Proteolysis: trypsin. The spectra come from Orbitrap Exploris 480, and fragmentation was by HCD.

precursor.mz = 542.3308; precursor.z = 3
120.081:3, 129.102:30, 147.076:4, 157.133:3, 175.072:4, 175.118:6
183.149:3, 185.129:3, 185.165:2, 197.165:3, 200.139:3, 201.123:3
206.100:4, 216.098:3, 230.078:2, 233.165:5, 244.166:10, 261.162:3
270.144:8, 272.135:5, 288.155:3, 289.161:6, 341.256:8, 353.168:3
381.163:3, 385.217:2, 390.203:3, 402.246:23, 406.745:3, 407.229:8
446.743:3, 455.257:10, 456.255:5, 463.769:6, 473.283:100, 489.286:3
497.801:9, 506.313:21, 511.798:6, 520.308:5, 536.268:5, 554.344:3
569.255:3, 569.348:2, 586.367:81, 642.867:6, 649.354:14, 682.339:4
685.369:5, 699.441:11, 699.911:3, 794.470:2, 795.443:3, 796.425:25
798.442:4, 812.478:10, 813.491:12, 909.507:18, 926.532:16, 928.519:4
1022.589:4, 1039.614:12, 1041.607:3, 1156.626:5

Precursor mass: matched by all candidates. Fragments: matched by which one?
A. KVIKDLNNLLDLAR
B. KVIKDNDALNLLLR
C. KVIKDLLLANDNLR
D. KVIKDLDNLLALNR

Option D, KVIKDLDNLLALNR. Matching b and y ions: 6 for A, 6 for B, 7 for C and 18 for D.

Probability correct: 0.99
Assignments:
mz,ion
175.118,y1
289.161,y2
402.246,y3
473.283,y4
586.367,y5
699.441,y6
813.491,y7
928.519,y8
1041.607,y9
1156.626,y10
642.867,y11++
341.256,b3
812.478,b7
406.745,b7++
926.532,b8
463.769,b8++
1039.614,b9
520.308,b9++
272.135,y2-NH3
385.217,y3-NH3
456.255,y4-NH3
569.348,y5-NH3
794.470,b7-H2O
909.507,b8-NH3
455.257,b8-NH3++
1022.589,b9-NH3
511.798,b9-NH3++
157.133,int(LA-CO)
185.129,int(LA)
230.078,int(DN)
Probably mixed in: SSLFIEYPK, 2+, precursor 542.29. Ions: b2 175.072, y2 244.166, b3 288.155, y3 407.229, y4 536.268, y5 649.354, y6 796.425